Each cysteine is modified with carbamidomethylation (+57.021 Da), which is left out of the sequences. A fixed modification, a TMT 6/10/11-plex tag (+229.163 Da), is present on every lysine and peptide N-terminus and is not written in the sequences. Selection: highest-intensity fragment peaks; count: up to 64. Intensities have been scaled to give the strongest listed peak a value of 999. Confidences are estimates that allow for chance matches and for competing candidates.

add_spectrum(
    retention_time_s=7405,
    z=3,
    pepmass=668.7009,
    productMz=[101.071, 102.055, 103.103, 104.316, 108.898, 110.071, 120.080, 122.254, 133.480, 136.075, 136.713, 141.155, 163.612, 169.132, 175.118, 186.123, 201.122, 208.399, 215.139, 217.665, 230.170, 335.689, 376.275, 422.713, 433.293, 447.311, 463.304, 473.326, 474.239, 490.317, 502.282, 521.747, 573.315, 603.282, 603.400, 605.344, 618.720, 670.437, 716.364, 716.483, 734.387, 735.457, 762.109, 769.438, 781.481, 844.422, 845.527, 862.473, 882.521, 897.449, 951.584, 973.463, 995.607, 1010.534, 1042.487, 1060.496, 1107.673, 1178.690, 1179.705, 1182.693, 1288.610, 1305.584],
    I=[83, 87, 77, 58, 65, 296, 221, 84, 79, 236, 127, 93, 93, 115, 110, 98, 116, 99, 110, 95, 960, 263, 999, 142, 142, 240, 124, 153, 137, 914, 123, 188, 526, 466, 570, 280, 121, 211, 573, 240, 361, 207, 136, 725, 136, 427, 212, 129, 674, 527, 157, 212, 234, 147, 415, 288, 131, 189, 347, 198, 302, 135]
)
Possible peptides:
1. EDEIQESVEIINK	99%
Chemical formula: C81[13C]8H148N18[15N]2O31 | Monoisotopic mass: 2003.0828 Da | Matched intensity: 43% | Bond coverage: 11 of 12 | Neutral mass: 2003.081 Da
Identified fragments:
101.071 imm Q
102.055 imm E
230.170 tag ion
376.275 y1
474.239 b2
490.317 y2
603.282 b3
603.400 y3
716.364 b4
716.483 y4
844.422 b5
845.527 y5
973.463 b6
1042.487 b7-H2O
1060.496 b7
1288.610 b9

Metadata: The sample material stems from Felis catus. Recorded for this sample: material: kidney cortex. Peptides were produced with trypsin as the protease. The data come from Orbitrap Fusion Lumos.